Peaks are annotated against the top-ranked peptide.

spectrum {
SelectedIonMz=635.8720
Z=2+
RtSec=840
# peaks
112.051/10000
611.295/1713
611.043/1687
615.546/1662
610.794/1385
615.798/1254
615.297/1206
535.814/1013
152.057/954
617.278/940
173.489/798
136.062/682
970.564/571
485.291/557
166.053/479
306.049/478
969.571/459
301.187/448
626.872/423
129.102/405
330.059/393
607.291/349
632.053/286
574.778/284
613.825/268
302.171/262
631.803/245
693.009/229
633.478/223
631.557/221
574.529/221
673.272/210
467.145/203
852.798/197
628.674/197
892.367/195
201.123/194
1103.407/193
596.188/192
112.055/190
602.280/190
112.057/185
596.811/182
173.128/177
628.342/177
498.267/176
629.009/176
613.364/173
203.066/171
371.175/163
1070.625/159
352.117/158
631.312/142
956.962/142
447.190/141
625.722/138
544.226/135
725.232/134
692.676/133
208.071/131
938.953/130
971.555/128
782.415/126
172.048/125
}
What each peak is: 301.187 [y3 +PGK], 969.571 [y10], 485.291 [y10^2], 1070.625 [y11 +T], 535.814 [y11^2], 201.123 [b2 +TV], 302.171 [b3 +T], 970.564 [b10], 129.102 [y1-18], 173.128 [a2], 626.872 [prec-18^2]
Possible sequences: {"TVTPAKAVTTPGK": "fairly confident, 90%"}
Mods: none | Chemical formula: C56H99N15O18 | Theoretical neutral mass: 1269.7293 Da | Bond coverage: 3 of 12 | Source protein: Nucleolin (NCL, P19338) | Measured neutral mass: 1269.729 Da

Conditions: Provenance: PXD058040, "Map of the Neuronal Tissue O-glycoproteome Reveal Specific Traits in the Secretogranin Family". Sampled organism(s): Homo sapiens. The sample: strain: SH-SY5Y; material: conditioned culture medium (secretome); genotype: wild type; medium: serum-free RPMI. Protease used: trypsin. Instrument = Orbitrap Fusion; fragmentation = HCD.